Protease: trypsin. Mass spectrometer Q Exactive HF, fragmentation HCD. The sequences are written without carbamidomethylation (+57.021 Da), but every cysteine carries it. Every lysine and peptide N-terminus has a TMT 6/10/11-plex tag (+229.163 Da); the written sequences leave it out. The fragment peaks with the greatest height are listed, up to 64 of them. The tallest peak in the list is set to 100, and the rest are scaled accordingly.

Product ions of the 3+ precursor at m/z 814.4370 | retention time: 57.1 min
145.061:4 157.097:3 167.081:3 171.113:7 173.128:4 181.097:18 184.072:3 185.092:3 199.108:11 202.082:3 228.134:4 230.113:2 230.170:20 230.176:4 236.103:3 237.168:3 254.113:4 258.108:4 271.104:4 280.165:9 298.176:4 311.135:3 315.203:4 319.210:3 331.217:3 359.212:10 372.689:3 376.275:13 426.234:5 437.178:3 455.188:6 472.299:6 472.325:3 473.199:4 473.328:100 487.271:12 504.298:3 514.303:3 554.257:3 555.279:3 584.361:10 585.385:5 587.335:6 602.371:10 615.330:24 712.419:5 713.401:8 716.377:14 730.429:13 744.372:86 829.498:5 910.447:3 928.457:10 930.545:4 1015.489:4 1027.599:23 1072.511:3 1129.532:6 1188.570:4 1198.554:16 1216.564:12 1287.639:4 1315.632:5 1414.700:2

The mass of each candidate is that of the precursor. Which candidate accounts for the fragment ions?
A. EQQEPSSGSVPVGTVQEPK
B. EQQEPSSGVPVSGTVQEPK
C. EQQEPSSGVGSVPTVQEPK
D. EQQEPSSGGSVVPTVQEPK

EQQEPSSGGSVVPTVQEPK, listed as D. Number of matched b and y ions: 14 for A, 15 for B, 18 for C and 20 for D.

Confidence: almost certain, 99%
Peaks accounted for:
- 376.275: y1
- 473.328: y2
- 237.168: y2²⁺
- 602.371: y3
- 730.429: y4
- 829.498: y5
- 930.545: y6
- 1027.599: y7
- 514.303: y7²⁺
- 359.212: b1
- 487.271: b2
- 615.330: b3
- 744.372: b4
- 928.457: b6
- 1015.489: b7
- 1072.511: b8
- 1129.532: b9
- 1216.564: b10
- 1315.632: b11
- 1414.700: b12
- 584.361: y3-H2O
- 712.419: y4-H2O
- 713.401: y4-NH3
- 910.447: b6-H2O
- 1198.554: b10-H2O
- 331.217: a1
- 587.335: a3
- 716.377: a4
- 1188.570: a10
- 1287.639: a11
- 145.061: internal SG
- 157.097: internal PS-CO
- 167.081: internal PS-H2O
- 171.113: internal PT-CO
- 181.097: internal PT-H2O
- 184.072: internal SGG-H2O
- 185.092: internal PS
- 199.108: internal PT
- 202.082: internal SGG
- 228.134: internal VQ
- 230.113: internal QE-CO
- 258.108: internal QE
- 280.165: internal VPT-H2O
- 298.176: internal VPT
- 426.234: internal PTVQ
- 473.199: internal PSSGGS
- 555.279: internal PTVQE
- 230.170: intact tag